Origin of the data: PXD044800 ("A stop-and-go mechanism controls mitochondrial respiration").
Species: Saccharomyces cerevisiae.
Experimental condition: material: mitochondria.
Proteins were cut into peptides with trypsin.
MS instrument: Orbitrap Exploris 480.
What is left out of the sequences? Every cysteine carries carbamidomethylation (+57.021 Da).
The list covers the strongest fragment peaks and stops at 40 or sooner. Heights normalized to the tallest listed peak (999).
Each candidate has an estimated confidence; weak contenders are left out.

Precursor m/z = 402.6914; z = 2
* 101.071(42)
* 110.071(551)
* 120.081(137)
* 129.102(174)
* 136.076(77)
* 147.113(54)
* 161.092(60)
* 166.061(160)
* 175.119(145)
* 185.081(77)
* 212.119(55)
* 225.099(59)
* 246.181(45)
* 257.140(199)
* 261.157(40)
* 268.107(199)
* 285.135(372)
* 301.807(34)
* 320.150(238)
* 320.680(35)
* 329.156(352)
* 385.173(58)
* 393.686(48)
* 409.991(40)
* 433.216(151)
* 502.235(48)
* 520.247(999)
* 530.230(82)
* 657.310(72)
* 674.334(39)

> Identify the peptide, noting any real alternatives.
FHSGNSR (very high)

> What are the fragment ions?
175.119 [y1] | 433.216 [y4] | 520.247 [y5] | 657.310 [y6] | 329.156 [y6²⁺] | 285.135 [b2] | 502.235 [y5-H2O] | 320.150 [y6-H2O²⁺] | 257.140 [a2] | 393.686 [parent-H2O²⁺] | 225.099 [int HS] | 110.071 [Imm-H] | 120.081 [Imm-F]

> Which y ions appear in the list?
y1, y4, y5 and y6.

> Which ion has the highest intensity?
Peak at m/z 520.247, assigned y5: the last 5 residues (SGNSR), charge 1+.